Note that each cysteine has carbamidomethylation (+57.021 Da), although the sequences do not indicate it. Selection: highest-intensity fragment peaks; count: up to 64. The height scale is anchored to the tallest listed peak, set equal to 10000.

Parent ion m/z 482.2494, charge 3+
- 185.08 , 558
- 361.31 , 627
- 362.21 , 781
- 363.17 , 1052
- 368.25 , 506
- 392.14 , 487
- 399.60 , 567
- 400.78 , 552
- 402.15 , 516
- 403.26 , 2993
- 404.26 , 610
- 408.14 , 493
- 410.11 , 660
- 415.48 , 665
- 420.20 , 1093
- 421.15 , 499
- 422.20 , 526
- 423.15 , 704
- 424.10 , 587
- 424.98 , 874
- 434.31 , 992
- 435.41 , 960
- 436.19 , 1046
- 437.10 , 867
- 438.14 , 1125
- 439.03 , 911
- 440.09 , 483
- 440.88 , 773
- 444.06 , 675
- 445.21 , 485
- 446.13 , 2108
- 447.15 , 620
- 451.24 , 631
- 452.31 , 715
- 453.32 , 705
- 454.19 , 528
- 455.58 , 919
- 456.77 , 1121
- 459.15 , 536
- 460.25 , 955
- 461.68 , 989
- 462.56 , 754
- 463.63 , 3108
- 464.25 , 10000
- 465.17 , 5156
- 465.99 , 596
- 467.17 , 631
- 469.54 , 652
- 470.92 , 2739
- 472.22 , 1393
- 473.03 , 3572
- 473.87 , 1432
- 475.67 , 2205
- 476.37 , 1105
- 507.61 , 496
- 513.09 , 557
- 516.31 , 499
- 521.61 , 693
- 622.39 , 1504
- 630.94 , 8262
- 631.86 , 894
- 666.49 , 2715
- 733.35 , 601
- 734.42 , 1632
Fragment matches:
403.26 y3
516.31 y4
630.94 y10(2+)
666.49 y11(2+)
185.08 b2
473.03 b4
476.37 prec-H2O(3+)
404.26 y3 M+1
473.87 b4 M+1
Leading candidate: IACKNLN(+0.98)NINRN - 45%; alternatively IACKN(+0.98)LNNINRN - 40%
Positional isomers that this scan does not fully resolve.
Protein: Fructose-bisphosphate aldolase (fba, O51401)

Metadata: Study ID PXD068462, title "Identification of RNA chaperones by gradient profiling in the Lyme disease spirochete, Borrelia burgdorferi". Sample species: Borreliella burgdorferi. Recorded for this sample: run type: fraction series; strain: B31-5A4; material: cell lysate; medium: BSK-II medium; extract: glycerol gradient 10-40% fraction; fraction: fraction 7. Proteins were subjected to digestion with trypsin. The instrument in this experiment was LTQ Orbitrap Velos; ions were fragmented by CID. The fragment scans are low resolution (about ±0.5 m/z).